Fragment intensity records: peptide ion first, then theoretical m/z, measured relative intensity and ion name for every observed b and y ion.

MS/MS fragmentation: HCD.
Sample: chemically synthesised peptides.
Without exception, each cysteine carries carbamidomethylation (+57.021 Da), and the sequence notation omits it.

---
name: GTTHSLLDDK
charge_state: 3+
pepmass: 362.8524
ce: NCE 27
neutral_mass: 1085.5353
m_z: [147.113,159.076,245.629,262.140,377.167,397.183,414.217,464.740,484.215,490.251,515.264,597.299,603.335,690.367,827.426]
height: [33.01,16.00,5.00,100.00,48.00,2.00,20.00,37.99,4.00,40.99,6.00,6.00,8.00,39.99,4.00]
ann: ["y1","b2","y4^2","y2","y3","b4","y7^2","y8^2","b5","y4","y9^2","b6","y5","y6","y7"]

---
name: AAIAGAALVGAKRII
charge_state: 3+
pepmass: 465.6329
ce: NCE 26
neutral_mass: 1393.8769
m_z: [143.081,256.166,327.203,378.758,384.224,435.300,470.819,506.337,534.848,570.367,626.909,657.441,662.427,756.509,869.593]
height: [8.00,12.00,3.00,2.00,3.00,2.00,4.00,4.00,60.01,100.00,35.01,9.00,4.00,5.00,2.00]
ann: ["b2","b3","b4","y7^2","b5","y8^2","y9^2","y10^2","y11^2","y12^2","y13^2","y6","y14^2","y7","y8"]

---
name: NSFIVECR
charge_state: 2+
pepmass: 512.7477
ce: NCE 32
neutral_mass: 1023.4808
m_z: [175.119,202.082,282.134,335.150,338.676,349.151,462.235,464.192,563.261,676.345,823.413,910.445]
height: [9.00,22.00,1.00,13.00,1.00,32.01,3.00,29.00,100.00,81.01,48.00,6.00]
ann: ["y1","b2","y4^2","y2","y5^2","b3","b4","y3","y4","y5","y6","y7"]

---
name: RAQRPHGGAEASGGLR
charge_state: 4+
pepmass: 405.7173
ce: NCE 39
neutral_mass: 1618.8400
m_z: [144.605,173.116,175.119,201.627,245.143,249.477,256.656,268.484,287.491,288.203,305.183,345.224,354.185,356.204,373.712,402.246,422.222,430.734,466.252,489.278,512.305,530.773,560.315,609.358]
height: [1.00,3.00,45.00,1.00,3.00,18.99,3.00,17.00,17.00,12.00,1.00,35.01,2.00,6.00,10.00,100.00,46.00,58.98,42.99,75.00,6.00,85.99,17.00,2.00]
ann: ["y2^2","y3^2","y1","y4^2","y5^2","b6^3","b4^2","b7^3","b8^3","y2","b5^2","y3","b10^3","b3","b6^2","y4","y13^3","b8^2","b9^2","y5","b4","b10^2","y6","b5"]

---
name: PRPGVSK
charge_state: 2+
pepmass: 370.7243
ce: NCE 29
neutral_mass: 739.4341
m_z: [147.113,234.145,254.161,297.672,408.235,487.287,507.304,594.336,643.389]
height: [68.99,64.01,100.00,13.00,35.01,48.00,95.02,45.00,5.00]
ann: ["y1","y2","b2","b6^2","b4","y5","b5","b6","y6"]

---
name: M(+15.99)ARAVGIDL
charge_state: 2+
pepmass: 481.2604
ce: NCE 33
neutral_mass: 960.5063
m_z: [132.102,247.129,301.658,375.181,407.743,415.713,446.218,545.286,587.340,602.308,715.392,743.441,814.478,830.419]
height: [77.00,77.98,6.00,4.00,24.00,3.00,9.00,27.00,1.00,100.00,62.01,3.00,6.00,60.99]
ann: ["y1","y2","b6^2","b3","y8^2","b8^2","b4","b5","y6","b6","b7","y7","y8","b8"]

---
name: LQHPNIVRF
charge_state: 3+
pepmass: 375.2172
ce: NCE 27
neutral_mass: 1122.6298
m_z: [166.086,242.150,295.656,322.187,373.221,379.209,421.256,441.751,505.780,534.340,590.305,648.383,745.436]
height: [2.00,2.00,3.00,8.00,29.00,18.01,27.00,11.00,8.00,17.00,5.00,23.00,100.00]
ann: ["y1","b2","b5^2","y2","y6^2","b3","y3","y7^2","y8^2","y4","b5","y5","y6"]

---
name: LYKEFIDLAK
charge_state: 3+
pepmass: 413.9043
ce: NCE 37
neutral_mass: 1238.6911
m_z: [147.113,218.150,277.155,331.234,446.261,482.279,534.292,559.345,681.361,706.413,835.456,963.551]
height: [87.99,100.00,5.00,50.98,66.99,6.00,21.00,18.01,10.00,18.01,28.00,3.00]
ann: ["y1","y2","b2","y3","y4","y8^2","b4","y5","b5","y6","y7","y8"]